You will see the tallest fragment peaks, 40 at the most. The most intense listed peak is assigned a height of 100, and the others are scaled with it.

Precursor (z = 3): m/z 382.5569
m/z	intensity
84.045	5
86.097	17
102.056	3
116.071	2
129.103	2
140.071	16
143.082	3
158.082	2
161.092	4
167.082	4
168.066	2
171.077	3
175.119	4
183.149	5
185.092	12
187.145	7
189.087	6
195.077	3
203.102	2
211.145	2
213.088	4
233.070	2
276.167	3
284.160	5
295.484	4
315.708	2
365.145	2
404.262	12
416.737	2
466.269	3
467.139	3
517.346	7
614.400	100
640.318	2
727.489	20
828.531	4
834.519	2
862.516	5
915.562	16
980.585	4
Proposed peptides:
1) ETSTLPIKTR, 0.99
PTMs: none; Chemical formula: C49H88N14O17; Calculated mass: 1144.6452 Da; Mass error: +3.2 ppm; Matched intensity: 72%; Organism: Homo sapiens; Measured neutral mass: 1144.649 Da
Assigned peaks: y(1) 175.12, y(2) 276.17, y(3) 404.26, y(4) 517.35, y(5) 614.40, y(6) 727.49, y(7) 828.53, y(8) 915.56, b(2)-H2O 213.09, a(1) 102.06, a(2) 203.10, int TS-CO 161.09, int TS-H2O 171.08, int LP-CO 183.15, int TS 189.09, int LP 211.15, imm E-H2O 84.05, imm L/I 86.10

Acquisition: The sample was prepared from Homo sapiens. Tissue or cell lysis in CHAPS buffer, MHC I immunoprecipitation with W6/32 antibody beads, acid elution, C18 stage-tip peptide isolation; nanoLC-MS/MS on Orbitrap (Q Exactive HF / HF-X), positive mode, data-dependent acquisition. The sample: extract: MHC class I immunoprecipitated peptides. The spectra come from peptides that were not subjected to protease digestion.